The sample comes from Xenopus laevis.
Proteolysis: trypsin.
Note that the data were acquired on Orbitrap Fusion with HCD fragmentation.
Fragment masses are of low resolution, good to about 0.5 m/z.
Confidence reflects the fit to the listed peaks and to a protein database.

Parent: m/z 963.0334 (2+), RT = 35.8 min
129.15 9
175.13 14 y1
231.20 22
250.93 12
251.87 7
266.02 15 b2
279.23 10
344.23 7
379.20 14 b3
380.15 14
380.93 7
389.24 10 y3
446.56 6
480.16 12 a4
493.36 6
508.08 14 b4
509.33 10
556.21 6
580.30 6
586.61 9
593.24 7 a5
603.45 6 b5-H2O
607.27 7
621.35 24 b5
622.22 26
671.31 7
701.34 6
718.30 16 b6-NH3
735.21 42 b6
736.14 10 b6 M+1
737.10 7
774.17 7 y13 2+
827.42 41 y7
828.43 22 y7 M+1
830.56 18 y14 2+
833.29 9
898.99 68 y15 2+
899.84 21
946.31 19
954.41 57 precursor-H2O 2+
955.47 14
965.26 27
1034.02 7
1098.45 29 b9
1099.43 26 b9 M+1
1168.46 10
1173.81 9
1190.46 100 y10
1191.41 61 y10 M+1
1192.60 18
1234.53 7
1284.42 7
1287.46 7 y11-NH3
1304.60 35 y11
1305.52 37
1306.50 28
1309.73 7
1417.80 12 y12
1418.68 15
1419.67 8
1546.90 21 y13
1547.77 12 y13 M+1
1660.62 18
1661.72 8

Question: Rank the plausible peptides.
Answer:
1) KHLEINPEHPIVETLR - near certain

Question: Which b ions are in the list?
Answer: b2, b3, b4, b5, b6 and b9.

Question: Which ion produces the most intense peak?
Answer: Ion y10 is the peak at m/z 1190.46: the last 10 residues (PEHPIVETLR), charge 1+.

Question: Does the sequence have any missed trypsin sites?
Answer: After K1; 1 in total.

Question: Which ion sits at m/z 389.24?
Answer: The ion at m/z 389.24 is y3, corresponding to the last 3 residues (TLR), charge 1+.